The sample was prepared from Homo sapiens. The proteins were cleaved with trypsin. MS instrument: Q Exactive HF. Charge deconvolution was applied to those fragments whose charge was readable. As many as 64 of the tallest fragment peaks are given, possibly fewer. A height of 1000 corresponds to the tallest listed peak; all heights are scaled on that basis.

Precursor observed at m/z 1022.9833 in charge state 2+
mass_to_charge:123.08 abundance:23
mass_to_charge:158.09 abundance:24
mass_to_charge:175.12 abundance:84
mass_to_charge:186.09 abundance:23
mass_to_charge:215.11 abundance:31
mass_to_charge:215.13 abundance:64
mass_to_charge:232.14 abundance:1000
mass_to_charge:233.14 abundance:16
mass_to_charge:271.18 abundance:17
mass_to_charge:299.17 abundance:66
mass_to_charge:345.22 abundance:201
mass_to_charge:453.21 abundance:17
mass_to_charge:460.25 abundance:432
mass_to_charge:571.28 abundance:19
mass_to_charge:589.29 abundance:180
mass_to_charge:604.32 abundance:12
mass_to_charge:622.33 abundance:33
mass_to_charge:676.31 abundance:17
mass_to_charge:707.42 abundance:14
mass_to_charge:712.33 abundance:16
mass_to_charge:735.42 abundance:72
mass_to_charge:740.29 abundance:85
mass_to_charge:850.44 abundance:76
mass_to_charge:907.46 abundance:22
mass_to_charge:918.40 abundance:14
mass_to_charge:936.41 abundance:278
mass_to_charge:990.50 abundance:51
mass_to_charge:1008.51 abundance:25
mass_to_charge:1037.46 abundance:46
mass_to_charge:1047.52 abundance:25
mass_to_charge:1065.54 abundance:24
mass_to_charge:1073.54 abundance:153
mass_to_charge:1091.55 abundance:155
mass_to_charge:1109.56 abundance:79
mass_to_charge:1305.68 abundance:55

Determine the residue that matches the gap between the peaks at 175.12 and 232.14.
The peaks are 57.02 apart, matching glycine (G) with residue mass 57.02.

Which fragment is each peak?
ion	m/z
y1 +R	175.12
y2 +G	232.14
y3 +I	345.22
y4 +D	460.25
y5 +E	589.29
y6 +C[Trioxidation]	740.29
y8 +PV	936.41
y9 +T	1037.46
y13++	712.33
b2 +NA	186.09
b3 +L	299.17
b6 +VSH	622.33
b7 +L	735.42
b8 +D	850.44
b9 +G	907.46
b10 +T	1008.51
b11 +T	1109.56
b13 +PV	1305.68
y2-NH3	215.11
y5-H2O	571.28
y8-H2O	918.40
b6-H2O	604.32
b10-H2O	990.50
b11-H2O	1091.55
a2	158.09
a3	271.18
a7	707.42
SHLD internal	453.21

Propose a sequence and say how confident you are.
1) NALVSHLDGTTPVC[Trioxidation]EDIGR, 90%

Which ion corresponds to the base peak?
m/z 232.14 represents y2, namely the last 2 residues (GR), charge 1+.

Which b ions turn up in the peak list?
b2, b3, b6, b7, b8, b9, b10, b11 and b13.